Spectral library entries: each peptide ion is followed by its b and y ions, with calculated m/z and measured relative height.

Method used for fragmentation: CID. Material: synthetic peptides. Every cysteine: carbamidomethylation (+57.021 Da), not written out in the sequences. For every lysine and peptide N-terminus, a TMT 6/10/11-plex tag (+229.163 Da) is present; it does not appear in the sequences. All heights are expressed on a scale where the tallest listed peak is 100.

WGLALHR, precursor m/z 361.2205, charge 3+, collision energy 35
Peak: 156.593 / 20 <y(2)^2+>
Peak: 175.119 / 17 <y(1)>
Peak: 213.135 / 45 <y(3)^2+>
Peak: 248.653 / 69 <y(4)^2+>
Peak: 305.195 / 7 <y(5)^2+>
Peak: 312.178 / 92 <y(2)>
Peak: 333.706 / 11 <y(6)^2+>
Peak: 416.250 / 1 <b(1)>
Peak: 425.262 / 100 <y(3)>
Peak: 454.271 / 10 <b(6)^2+>
Peak: 473.271 / 88 <b(2)>
Peak: 496.299 / 82 <y(4)>
Peak: 586.355 / 91 <b(3)>
Peak: 609.383 / 1 <y(5)>
Peak: 657.392 / 57 <b(4)>
Peak: 770.476 / 6 <b(5)>

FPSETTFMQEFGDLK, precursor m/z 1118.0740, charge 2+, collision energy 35
Peak: 376.276 / 22 <y(1)>
Peak: 377.239 / 33 <b(1)>
Peak: 474.291 / 2 <b(2)>
Peak: 489.360 / 100 <y(2)>
Peak: 533.293 / 1 <y(7)^2+>
Peak: 561.323 / 5 <b(3)>
Peak: 604.387 / 8 <y(3)>
Peak: 661.408 / 25 <y(4)>
Peak: 672.347 / 3 <y(9)^2+>
Peak: 690.366 / 23 <b(4)>
Peak: 773.395 / 2 <y(11)^2+>
Peak: 791.414 / 13 <b(5)>
Peak: 808.477 / 48 <y(5)>
Peak: 892.461 / 17 <b(6)>
Peak: 929.958 / 13 <y(14)^2+>
Peak: 937.519 / 26 <y(6)>
Peak: 1039.530 / 39 <b(7)>
Peak: 1065.578 / 22 <y(7)>
Peak: 1170.570 / 24 <b(8)>
Peak: 1196.618 / 40 <y(8)>
Peak: 1298.629 / 22 <b(9)>
Peak: 1343.687 / 27 <y(9)>
Peak: 1427.671 / 31 <b(10)>
Peak: 1444.734 / 21 <y(10)>
Peak: 1545.782 / 26 <y(11)>
Peak: 1574.740 / 13 <b(11)>
Peak: 1631.761 / 5 <b(12)>
Peak: 1674.825 / 5 <y(12)>
Peak: 1746.788 / 78 <b(13)>
Peak: 1761.857 / 5 <y(13)>
Peak: 1858.909 / 72 <y(14)>
Peak: 1859.872 / 70 <b(14)>

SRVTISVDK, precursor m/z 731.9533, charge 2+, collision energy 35
Peak: 317.202 / 2 <b(1)>
Peak: 376.276 / 100 <y(1)>
Peak: 473.303 / 8 <b(2)>
Peak: 491.303 / 8 <y(2)>
Peak: 572.372 / 2 <b(3)>
Peak: 573.856 / 2 <y(8)^2+>
Peak: 590.371 / 4 <y(3)>
Peak: 673.419 / 2 <b(4)>
Peak: 677.403 / 9 <y(4)>
Peak: 786.503 / 3 <b(5)>
Peak: 790.487 / 4 <y(5)>
Peak: 873.536 / 2 <b(6)>
Peak: 891.535 / 7 <y(6)>
Peak: 972.604 / 5 <b(7)>
Peak: 990.603 / 12 <y(7)>
Peak: 1087.631 / 93 <b(8)>

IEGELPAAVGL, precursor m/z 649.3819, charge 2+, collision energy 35
Peak: 288.192 / 25 <y(3)>
Peak: 359.229 / 8 <y(4)>
Peak: 527.319 / 100 <y(6)>
Peak: 771.445 / 92 <b(5)>
Peak: 939.535 / 17 <b(7)>
Peak: 1010.572 / 100 <b(8)>

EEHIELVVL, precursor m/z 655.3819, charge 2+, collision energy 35
Peak: 434.224 / 11 <b(5)^2+>
Peak: 490.766 / 62 <b(6)^2+>
Peak: 540.300 / 100 <b(7)^2+>
Peak: 589.835 / 25 <b(8)^2+>
Peak: 625.314 / 1 <b(3)>
Peak: 738.398 / 2 <b(4)>
Peak: 867.441 / 2 <b(5)>
Peak: 980.525 / 2 <b(6)>
Peak: 1079.593 / 2 <b(7)>

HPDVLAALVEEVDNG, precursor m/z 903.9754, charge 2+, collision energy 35
Peak: 367.229 / 9 <b(1)>
Peak: 404.178 / 2 <y(4)>
Peak: 467.271 / 50 <b(7)^2+>
Peak: 523.813 / 27 <b(8)^2+>
Peak: 533.220 / 2 <y(5)>
Peak: 573.348 / 23 <b(9)^2+>
Peak: 579.309 / 9 <b(3)>
Peak: 637.869 / 50 <b(10)^2+>
Peak: 662.263 / 9 <y(6)>
Peak: 678.377 / 16 <b(4)>
Peak: 702.390 / 100 <b(11)^2+>
Peak: 751.924 / 36 <b(12)^2+>
Peak: 761.331 / 20 <y(7)>
Peak: 791.461 / 27 <b(5)>
Peak: 809.438 / 95 <b(13)^2+>
Peak: 862.498 / 36 <b(6)>
Peak: 866.459 / 95 <b(14)^2+>
Peak: 874.415 / 14 <y(8)>
Peak: 933.536 / 36 <b(7)>
Peak: 945.452 / 5 <y(9)>
Peak: 1016.490 / 9 <y(10)>
Peak: 1046.620 / 57 <b(8)>
Peak: 1145.688 / 70 <b(9)>
Peak: 1274.731 / 25 <b(10)>
Peak: 1403.773 / 9 <b(11)>
Peak: 1440.722 / 7 <y(14)>

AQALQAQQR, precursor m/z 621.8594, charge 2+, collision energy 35
Peak: 175.119 / 4 <y(1)>
Peak: 251.640 / 4 <y(4)^2+>
Peak: 301.207 / 54 <b(1)>
Peak: 303.178 / 5 <y(2)>
Peak: 315.670 / 1 <y(5)^2+>
Peak: 407.730 / 2 <y(7)^2+>
Peak: 429.266 / 35 <b(2)>
Peak: 431.236 / 16 <y(3)>
Peak: 471.759 / 2 <y(8)^2+>
Peak: 500.303 / 71 <b(3)>
Peak: 502.273 / 28 <y(4)>
Peak: 630.332 / 30 <y(5)>
Peak: 741.446 / 100 <b(5)>
Peak: 743.416 / 40 <y(6)>
Peak: 812.483 / 72 <b(6)>
Peak: 814.453 / 64 <y(7)>
Peak: 940.541 / 69 <b(7)>
Peak: 942.512 / 87 <y(8)>
Peak: 1068.600 / 47 <b(8)>